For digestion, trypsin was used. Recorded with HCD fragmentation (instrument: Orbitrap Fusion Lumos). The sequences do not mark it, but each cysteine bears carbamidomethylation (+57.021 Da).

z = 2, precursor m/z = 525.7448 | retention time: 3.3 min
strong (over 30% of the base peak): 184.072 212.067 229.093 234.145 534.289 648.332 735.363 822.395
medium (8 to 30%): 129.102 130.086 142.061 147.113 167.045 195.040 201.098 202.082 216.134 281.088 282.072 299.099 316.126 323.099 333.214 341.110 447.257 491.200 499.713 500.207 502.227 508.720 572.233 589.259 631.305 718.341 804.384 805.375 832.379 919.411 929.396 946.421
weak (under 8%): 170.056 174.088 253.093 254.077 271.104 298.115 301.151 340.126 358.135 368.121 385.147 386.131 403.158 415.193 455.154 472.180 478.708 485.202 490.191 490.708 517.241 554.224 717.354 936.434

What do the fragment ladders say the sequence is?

A neutral mass of 1049.475 Da follows from the precursor at m/z 525.7448 with charge 2+.

From the C-terminus, the y series, with water plus one proton (19.018) as its origin:
y1 147.113: +128.095 = K
y2 234.145: +87.032 = S
y3 333.214: +99.069 = V
y4 447.257: +114.043 = N
y5 534.289: +87.032 = S
y6 648.332: +114.043 = N
y7 735.363: +87.031 = S
y8 822.395: +87.032 = S
y9 936.434: +114.039 = N
End of the y ladder to MH+: 114.05 = N

b series | from N-terminus | start H+ (1.007):
b2 229.093: +228.086 = a gap that could be M + P, or N + N
b3 316.126: +87.033 = S
b4 403.158: +87.032 = S

Calculated mass 1049.474 Da; matched peptide NNSSNSNVSK.

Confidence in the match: very strong
Explained peaks: y1-H2O at 129.102 | y1-NH3 at 130.086 | y1 at 147.113 | int. NS-CO at 174.088 | int. NS-H2O at 184.072 | a2 at 201.098 | int. NS at 202.082 | b2-NH3 at 212.067 | y2-H2O at 216.134 | b2 at 229.093 | y2 at 234.145 | b3-H2O at 298.115 | b3-NH3 at 299.099 | int. SNV at 301.151 | b3 at 316.126 | y3 at 333.214 | b4-H2O at 385.147 | b4-NH3 at 386.131 | b4 at 403.158 | int. NSNV at 415.193 | y4 at 447.257 | y5 at 534.289 | y6-NH3 at 631.305 | y6 at 648.332 | y7-H2O at 717.354 | y7-NH3 at 718.341 | y7 at 735.363 | y8-H2O at 804.384 | y8-NH3 at 805.375 | y8 at 822.395 | y9-NH3 at 919.411 | y9 at 936.434